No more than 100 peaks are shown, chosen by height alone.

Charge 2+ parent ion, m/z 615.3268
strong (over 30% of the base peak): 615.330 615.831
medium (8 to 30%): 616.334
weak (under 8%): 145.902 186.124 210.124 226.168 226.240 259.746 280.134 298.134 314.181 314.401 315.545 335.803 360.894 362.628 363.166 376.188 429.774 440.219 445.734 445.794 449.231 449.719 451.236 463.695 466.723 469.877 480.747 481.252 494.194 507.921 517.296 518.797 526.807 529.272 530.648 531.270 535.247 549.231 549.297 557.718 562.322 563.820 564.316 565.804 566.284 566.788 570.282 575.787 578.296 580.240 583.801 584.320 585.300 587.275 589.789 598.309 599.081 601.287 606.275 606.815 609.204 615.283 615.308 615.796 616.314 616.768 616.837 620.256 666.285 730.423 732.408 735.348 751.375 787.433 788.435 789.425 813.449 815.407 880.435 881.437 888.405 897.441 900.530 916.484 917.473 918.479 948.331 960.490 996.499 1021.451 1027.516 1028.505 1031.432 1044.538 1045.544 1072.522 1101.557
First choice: [Carbamidomethyl]-KQEGPATQVSK (likely); K[Carbamidomethyl]QEGPATQVSK (long shot)
Species: Homo sapiens
Observed mass: 1228.639 Da
Labelled peaks for the first candidate:
* 186.124 = b1+
* 314.181 = b2+
* 376.188 = b7-H2O++
* 440.219 = b8-H2O++
* 449.231 = b8++
* 562.322 = y5+
* 606.815 = precursor-NH3++
* 615.330 = precursor++
* 615.831 = precursor++ isotope
* 616.334 = precursor++ 2nd isotope
* 616.837 = precursor++ 3rd isotope
* 730.423 = y7+
* 751.375 = b7-H2O+
* 787.433 = y8+
* 788.435 = y8+ isotope
* 880.435 = b8-NH3+
* 881.437 = b8-NH3+ isotope
* 897.441 = b8+
* 916.484 = y9+
* 996.499 = b9+
* 1027.516 = y10-NH3+
* 1044.538 = y10+
* 1045.544 = y10+ isotope

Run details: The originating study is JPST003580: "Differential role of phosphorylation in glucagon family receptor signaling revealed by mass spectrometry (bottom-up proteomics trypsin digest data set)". Taxon: Homo sapiens. Protein cleavage by trypsin.